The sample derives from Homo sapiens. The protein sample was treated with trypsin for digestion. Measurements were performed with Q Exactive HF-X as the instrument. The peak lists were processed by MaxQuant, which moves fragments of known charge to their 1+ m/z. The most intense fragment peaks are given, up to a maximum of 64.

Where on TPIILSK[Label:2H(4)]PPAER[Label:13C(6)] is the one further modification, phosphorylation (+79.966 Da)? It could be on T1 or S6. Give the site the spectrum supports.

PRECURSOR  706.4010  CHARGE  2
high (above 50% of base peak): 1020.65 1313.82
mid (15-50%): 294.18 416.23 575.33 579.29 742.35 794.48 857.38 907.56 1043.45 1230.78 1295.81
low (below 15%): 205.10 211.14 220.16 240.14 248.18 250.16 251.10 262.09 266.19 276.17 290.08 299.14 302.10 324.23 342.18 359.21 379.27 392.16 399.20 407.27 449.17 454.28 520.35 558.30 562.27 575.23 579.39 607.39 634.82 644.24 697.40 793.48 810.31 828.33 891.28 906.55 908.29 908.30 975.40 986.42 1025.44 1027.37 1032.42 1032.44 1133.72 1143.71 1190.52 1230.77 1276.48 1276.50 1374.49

y7 at 794.48, y8 at 907.56 and y9 at 1020.65: consistent with T1, not with S6. It sits on T1: T[Phospho]PIILSK[Label:2H(4)]PPAER[Label:13C(6)].

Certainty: 0.99
Interpreted peaks:
b3-H3PO4: 294.18
int(PII): 324.23
b3: 392.16
b4-H3PO4: 407.27
y8(2+): 454.28
b5-H3PO4: 520.35
y5-NH3: 558.30
y5: 575.33
b6-H3PO4: 607.39
precursor-H2O(2+): 697.40
y7: 794.48
y8: 907.56
y9: 1020.65
y10: 1133.72
y11: 1230.78